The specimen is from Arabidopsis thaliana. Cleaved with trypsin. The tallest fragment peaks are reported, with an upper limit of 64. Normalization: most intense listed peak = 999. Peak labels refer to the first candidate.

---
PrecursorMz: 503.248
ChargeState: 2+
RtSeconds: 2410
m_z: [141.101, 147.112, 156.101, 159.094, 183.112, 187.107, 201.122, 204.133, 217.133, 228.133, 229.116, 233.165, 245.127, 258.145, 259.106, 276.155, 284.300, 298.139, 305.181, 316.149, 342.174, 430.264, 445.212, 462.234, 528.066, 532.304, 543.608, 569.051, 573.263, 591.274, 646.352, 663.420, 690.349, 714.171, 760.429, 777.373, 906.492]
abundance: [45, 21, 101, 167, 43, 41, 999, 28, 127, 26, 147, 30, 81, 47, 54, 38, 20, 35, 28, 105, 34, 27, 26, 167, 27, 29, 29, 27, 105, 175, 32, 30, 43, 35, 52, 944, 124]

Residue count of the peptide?
8 residues in total.

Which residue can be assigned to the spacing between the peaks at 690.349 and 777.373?
The interval measures 87.024 and matches serine (S), residue mass 87.032.

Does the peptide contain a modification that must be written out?
No modifications to list.

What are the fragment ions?
147.11 = y1 | 276.16 = y2 | 462.23 = y3 | 591.27 = y4 | 690.35 = y5 | 777.37 = y6 | 229.12 = b2 | 316.15 = b3 | 258.15 = y2-H2O | 445.21 = y3-NH3 | 573.26 = y4-H2O | 298.14 = b3-H2O | 201.12 = a2 | 187.11 = internal SV | 159.09 = immonium W

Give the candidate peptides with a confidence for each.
{"DISVEWEK": "99%"}

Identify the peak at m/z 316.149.
That's b3 at m/z 316.149, in other words the first 3 residues (DIS), charge 1+.

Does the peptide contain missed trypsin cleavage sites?
There are none.

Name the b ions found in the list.
b2 and b3.